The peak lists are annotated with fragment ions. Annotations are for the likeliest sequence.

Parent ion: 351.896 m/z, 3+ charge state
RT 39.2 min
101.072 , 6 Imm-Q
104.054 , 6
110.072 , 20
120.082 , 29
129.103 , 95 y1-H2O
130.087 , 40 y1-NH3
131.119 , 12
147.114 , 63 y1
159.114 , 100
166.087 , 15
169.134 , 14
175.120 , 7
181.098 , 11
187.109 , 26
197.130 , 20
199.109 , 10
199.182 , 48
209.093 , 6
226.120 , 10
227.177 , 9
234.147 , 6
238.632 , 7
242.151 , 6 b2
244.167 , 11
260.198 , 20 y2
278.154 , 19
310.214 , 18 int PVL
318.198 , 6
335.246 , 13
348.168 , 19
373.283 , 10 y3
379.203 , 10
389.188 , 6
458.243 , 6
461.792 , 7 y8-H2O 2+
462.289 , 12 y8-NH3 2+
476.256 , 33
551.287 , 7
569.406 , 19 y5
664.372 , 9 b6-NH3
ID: LQDKPVLLK
Estimated probability: 99%
Formula: C49H88N12O13
Explained intensity: 38%
Cleavages seen: 5 of 8

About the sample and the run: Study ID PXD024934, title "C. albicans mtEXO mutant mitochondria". Sample: Candida albicans. The sample: material: isolated mitochondria; extract: FASP trypsin digest. The digesting enzyme was trypsin. The instrument in this experiment was LTQ Orbitrap Elite; ions were fragmented by HCD.